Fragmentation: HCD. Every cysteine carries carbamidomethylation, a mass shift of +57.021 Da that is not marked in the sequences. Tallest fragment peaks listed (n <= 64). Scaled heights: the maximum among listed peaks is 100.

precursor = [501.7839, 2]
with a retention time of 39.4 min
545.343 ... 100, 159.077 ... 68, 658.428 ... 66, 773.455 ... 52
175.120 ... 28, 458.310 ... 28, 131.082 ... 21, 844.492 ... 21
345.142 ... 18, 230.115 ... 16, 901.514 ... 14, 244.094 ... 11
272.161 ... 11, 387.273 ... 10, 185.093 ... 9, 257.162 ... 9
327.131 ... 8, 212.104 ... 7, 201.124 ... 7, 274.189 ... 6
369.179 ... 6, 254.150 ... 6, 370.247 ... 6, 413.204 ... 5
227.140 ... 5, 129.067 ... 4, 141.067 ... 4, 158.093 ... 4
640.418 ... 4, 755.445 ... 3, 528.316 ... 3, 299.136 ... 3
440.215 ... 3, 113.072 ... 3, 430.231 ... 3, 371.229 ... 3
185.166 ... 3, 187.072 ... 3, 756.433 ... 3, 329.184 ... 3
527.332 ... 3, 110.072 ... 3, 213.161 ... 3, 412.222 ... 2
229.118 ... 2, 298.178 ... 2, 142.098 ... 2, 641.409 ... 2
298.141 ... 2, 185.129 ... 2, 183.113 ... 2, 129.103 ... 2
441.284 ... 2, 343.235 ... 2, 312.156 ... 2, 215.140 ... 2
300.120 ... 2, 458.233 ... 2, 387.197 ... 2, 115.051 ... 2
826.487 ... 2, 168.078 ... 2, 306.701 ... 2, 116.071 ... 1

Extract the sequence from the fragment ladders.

Precursor record: m/z 501.7839 | charge 2+ | neutral mass 1001.553 Da.

y series, read from the C-terminus, beginning at water plus a proton (19.018):
y1 175.120: +156.102 = R
y2 274.189: +99.069 = V
y3 387.273: +113.084 = L/I
y4 458.310: +71.037 = A
y5 545.343: +87.033 = S
y6 658.428: +113.085 = L/I
y7 773.455: +115.027 = D
y8 844.492: +71.037 = A
y9 901.514: +57.022 = G
From: last y ion; to: whole peptide (MH+); difference: 101.05 = T

b-ion series, N-terminus onward, starting at 1.007 (a proton):
b2 159.077: +158.070 = maybe A + S, or G + T; order not shown
b3 230.115: +71.038 = A
b4 345.142: +115.027 = D

TGADLSALVR is the matched peptide, and its calculated mass is 1001.551 Da. The mass differences alone cannot distinguish L from I.

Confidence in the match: 0.99
Labelled peaks:
ion	m/z
internal GA	129.067
a2	131.082
b2-H2O	141.067
y1-NH3	158.093
b2	159.077
y1	175.120
internal LS-H2O	183.113
internal AL	185.129
internal LV-CO	185.166
internal AD	187.072
internal LS	201.124
b3-H2O	212.104
internal LV	213.161
internal DL	229.118
b3	230.115
internal GAD	244.094
internal LSA-H2O	254.150
y2-NH3	257.162
internal LSA	272.161
y2	274.189
b4-H2O	327.131
b4	345.142
y3-NH3	370.247
internal SALV	371.229
y3	387.273
b5-H2O	440.215
y4-NH3	441.284
y4	458.310
y5-H2O	527.332
y5-NH3	528.316
y5	545.343
y6-H2O	640.418
y6	658.428
y7-H2O	755.445
y7-NH3	756.433
y7	773.455
y8-H2O	826.487
y8	844.492
y9	901.514